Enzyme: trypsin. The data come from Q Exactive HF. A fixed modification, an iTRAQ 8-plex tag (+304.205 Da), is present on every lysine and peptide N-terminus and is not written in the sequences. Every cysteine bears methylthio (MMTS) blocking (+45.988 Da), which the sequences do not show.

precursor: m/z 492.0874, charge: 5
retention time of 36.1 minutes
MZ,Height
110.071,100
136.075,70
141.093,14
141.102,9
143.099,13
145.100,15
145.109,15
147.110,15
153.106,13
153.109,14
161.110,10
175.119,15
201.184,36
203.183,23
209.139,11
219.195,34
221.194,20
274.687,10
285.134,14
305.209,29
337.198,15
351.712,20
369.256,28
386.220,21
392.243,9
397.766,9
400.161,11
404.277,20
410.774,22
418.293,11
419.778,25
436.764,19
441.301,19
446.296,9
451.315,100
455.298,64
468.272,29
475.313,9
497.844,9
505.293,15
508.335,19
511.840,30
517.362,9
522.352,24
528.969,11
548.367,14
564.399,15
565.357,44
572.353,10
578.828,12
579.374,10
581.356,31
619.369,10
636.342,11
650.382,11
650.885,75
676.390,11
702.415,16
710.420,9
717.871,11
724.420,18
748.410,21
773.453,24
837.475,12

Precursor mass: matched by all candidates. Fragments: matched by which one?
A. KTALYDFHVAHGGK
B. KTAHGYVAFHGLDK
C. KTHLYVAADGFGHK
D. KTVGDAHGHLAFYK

KTALYDFHVAHGGK, option A. How many b and y ions does each candidate match? 20 for A, 4 for B, 3 for C and 3 for D.

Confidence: confident, 99%
Labelled peaks:
imm. H: 110.071
imm. Y: 136.075
int FH: 285.134
intact tag: 305.209
y7+++: 337.198
y4++: 351.712
b1++: 369.256
y8+++: 386.220
int DFH: 400.161
b2-H2O++: 410.774
b2++: 419.778
y6++: 436.764
b3-H2O++: 446.296
y1: 451.315
b3++: 455.298
y7++: 505.293
y2: 508.335
b4++: 511.840
b8+++: 528.969
y3: 565.357
y8++: 578.828
y9++: 636.342
b6++: 650.885
y4: 702.415
y10++: 717.871
b7++: 724.420
y5: 773.453